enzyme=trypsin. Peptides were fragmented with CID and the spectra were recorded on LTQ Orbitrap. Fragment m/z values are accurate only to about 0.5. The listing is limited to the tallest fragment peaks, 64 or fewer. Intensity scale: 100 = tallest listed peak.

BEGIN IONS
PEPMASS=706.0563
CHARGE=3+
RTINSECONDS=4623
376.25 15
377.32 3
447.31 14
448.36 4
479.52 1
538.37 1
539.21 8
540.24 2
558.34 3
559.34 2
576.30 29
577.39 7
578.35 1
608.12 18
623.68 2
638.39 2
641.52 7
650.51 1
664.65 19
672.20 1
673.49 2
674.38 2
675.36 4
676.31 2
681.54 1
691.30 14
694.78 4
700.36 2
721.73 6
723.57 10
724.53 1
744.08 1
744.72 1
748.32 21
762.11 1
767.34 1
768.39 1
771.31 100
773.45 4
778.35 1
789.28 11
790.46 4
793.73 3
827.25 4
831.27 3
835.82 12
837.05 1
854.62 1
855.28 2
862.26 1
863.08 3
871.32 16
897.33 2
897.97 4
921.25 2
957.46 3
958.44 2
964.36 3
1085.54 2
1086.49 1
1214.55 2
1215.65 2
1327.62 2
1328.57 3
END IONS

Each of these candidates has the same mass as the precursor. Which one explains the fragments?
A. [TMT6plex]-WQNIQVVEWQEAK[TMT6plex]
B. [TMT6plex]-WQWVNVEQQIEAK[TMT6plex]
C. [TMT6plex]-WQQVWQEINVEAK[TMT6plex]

Answer: C
Matched b and y ions per candidate: 6 for A, 3 for B and 12 for C.

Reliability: 0.99
Fragment annotation:
mz,ion
376.25,y1
377.32,y1 M+1
447.31,y2
448.36,y2 M+1
558.34,y3-H2O
559.34,y3-H2O M+1
576.30,y3
577.39,y3 M+1
608.12,b7²⁺
673.49,y9²⁺
675.36,y4
676.31,y4 M+1
771.31,b4 or b10²⁺
789.28,y5
790.46,y5 M+1
835.82,b11²⁺
871.32,b12²⁺
957.46,b5
958.44,b5 M+1
1085.54,b6
1086.49,b6 M+1
1214.55,b7
1327.62,b8